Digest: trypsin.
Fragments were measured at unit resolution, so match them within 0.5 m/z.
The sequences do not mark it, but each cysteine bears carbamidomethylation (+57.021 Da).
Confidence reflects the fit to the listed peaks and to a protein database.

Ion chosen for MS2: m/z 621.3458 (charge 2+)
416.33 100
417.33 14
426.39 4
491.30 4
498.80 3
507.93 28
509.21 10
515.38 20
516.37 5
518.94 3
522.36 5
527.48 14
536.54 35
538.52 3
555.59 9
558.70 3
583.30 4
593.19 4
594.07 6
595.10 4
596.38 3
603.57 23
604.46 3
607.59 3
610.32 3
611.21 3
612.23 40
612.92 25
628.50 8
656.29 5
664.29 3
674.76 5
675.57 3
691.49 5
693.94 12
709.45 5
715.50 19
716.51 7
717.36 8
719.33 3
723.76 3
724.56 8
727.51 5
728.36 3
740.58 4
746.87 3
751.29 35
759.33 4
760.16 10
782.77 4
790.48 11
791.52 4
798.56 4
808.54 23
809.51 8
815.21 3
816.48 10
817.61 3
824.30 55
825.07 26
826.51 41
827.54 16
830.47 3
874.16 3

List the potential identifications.
1) GLGPTTSLVPGSR | 0.99

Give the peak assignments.
416.33 [y4]; 826.51 [b9]; 612.23 [parent-H2O^2+]; 536.54 [y11^2+]; 507.93 [y10^2+]; 808.54 [b9-H2O]; 515.38 [y5]; 715.50 [y7]; 827.54 [b9 isotope]; 417.33 [y4 isotope]; 527.48 [b6 or y11-H2O^2+]; 816.48 [y8]; 809.51 [b9-H2O isotope]; 628.50 [y6]; 716.51 [y7 isotope]; 727.51 [b8]; 516.37 [y5 isotope]; 709.45 [b8-H2O]; 426.39 [b5]; 596.38 [b7-H2O]; 728.36 [b8 isotope]; 817.61 [y8 isotope]

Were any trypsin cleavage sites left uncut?
None present.

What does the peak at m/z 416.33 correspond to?
m/z 416.33 is due to y4, that is, the last 4 residues (PGSR), charge 1+.